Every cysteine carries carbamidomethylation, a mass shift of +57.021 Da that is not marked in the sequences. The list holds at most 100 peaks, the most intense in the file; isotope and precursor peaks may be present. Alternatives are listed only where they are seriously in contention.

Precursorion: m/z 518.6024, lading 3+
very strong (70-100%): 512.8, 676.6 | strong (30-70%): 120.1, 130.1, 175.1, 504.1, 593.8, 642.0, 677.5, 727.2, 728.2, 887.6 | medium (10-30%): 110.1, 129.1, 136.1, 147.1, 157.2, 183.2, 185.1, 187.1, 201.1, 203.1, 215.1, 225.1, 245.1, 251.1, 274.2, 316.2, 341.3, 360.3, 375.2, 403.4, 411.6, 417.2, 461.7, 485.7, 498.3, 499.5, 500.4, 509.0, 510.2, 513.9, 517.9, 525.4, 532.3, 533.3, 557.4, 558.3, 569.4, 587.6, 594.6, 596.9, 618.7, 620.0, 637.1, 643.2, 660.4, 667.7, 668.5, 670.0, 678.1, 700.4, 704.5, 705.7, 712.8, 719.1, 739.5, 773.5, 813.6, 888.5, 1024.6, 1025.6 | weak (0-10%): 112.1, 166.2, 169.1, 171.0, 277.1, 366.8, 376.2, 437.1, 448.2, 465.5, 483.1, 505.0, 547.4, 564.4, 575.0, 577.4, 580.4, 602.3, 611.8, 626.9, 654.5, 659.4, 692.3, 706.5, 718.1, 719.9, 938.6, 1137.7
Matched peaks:
* 175.1 = y1+
* 274.2 = y2+
* 403.4 = y3+
* 532.3 = y4+
* 660.4 = y5+
* 773.5 = y6+
* 887.6 = y7+
* 1024.6 = y8+
* 1137.7 = y9+
* 569.4 = y9++
* 676.6 = y11++
* 727.2 = y12++
* 203.1 = b2+
* 417.2 = b4+
* 157.2 = y1-H2O+
* 110.1 = Imm-H
* 533.3 = y4+ M+1
* 888.5 = y7+ M+1
Likeliest peptide: TTDVIHNLQEEVR
Assignment confidence: very strong
Next best: -
Mods: none; Molecular formula: C65H108N20O24; Monoisotopic mass: 1552.7845 Da; Mass error: +0.5 ppm; Share of listed intensity explained: 28%; Bond coverage: 11 of 12; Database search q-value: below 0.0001; Protein: Uncharacterized protein (TGME49_244470, S8GFE9); Location: 2025-2037; Taxon: Toxoplasma gondii; Neutral mass: 1552.785 Da; Order not shown by the fragments: D3-V4

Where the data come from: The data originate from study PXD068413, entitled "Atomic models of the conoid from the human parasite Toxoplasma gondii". Source species: Toxoplasma gondii. The peptides come from proteins digested with trypsin. Which instrument? Orbitrap Eclipse. Fragment m/z values are accurate only to about 0.5.